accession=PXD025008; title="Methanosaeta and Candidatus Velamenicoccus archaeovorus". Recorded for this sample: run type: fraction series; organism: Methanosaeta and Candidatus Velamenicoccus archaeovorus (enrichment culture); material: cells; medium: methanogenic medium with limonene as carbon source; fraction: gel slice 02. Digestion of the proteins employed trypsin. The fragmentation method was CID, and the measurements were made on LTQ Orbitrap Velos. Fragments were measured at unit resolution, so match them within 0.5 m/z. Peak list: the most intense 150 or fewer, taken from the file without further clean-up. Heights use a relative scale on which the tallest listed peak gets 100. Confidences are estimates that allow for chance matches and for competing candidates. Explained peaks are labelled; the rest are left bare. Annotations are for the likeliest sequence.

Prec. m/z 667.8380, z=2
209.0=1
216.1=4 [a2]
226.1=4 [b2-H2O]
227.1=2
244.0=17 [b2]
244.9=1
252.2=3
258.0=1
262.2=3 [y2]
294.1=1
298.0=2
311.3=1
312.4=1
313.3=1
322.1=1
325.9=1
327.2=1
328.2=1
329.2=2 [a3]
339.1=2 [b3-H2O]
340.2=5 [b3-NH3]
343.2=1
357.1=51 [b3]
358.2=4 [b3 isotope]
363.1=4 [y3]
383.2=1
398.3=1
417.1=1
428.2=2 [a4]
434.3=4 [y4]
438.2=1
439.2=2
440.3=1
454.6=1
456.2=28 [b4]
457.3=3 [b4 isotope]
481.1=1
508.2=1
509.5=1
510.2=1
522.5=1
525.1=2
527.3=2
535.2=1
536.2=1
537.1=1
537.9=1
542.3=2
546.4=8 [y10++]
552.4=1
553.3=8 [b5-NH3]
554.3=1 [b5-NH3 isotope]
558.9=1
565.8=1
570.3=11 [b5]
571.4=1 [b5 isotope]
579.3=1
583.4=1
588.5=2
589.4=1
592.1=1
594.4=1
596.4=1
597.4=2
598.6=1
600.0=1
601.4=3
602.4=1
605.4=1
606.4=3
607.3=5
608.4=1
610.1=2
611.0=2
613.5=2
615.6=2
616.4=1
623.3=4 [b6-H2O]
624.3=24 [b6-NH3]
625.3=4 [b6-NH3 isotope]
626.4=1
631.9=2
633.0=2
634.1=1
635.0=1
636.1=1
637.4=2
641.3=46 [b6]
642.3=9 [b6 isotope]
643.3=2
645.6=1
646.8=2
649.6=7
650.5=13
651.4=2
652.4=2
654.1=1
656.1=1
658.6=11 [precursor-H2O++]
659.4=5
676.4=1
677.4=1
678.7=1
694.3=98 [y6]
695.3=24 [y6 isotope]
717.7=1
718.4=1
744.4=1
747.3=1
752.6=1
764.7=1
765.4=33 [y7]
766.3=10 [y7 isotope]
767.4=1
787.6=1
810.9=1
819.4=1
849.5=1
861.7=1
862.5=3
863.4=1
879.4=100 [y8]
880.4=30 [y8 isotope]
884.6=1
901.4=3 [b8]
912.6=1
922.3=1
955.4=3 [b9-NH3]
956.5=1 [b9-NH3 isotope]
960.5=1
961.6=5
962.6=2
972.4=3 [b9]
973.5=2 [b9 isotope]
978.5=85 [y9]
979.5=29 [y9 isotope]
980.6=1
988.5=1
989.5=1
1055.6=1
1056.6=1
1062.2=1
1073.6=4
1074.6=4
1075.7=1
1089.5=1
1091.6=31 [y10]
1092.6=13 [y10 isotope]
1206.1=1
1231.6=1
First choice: NEIVNAPYATSR (very high, 99%)
Backbone bonds with an ion: 8 of 11
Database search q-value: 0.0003
Order not fixed by the main ion series: N1-E2, P7-Y8, S11-R12